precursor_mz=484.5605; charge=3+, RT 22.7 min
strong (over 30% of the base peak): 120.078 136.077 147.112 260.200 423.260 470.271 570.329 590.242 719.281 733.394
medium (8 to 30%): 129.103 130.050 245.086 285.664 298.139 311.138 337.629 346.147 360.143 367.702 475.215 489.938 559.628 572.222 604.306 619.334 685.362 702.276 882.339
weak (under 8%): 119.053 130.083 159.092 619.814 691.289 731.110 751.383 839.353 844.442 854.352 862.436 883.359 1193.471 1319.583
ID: KWC[Carbamidomethyl]DEYFYIK, probability 99%
Chemical formula: C70H94N14O18S
Explained intensity: 75%
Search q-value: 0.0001
Order taken from the database: K1-C3
Fragment assignments:
147.112,y1
260.200,y2
423.260,y3
570.329,y4
285.664,y4(2+)
733.394,y5
862.436,y6
475.215,b3
590.242,b4
719.281,b5
360.143,b5(2+)
882.339,b6
129.103,y1-H2O
572.222,b4-H2O
691.289,a5
854.352,a6
311.138,int(YF)
120.078,imm. F
136.077,imm. Y
159.092,imm. W

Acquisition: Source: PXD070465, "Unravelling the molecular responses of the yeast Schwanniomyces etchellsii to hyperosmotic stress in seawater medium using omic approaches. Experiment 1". The proteins underwent trypsin digestion. Measured on TripleTOF 6600+.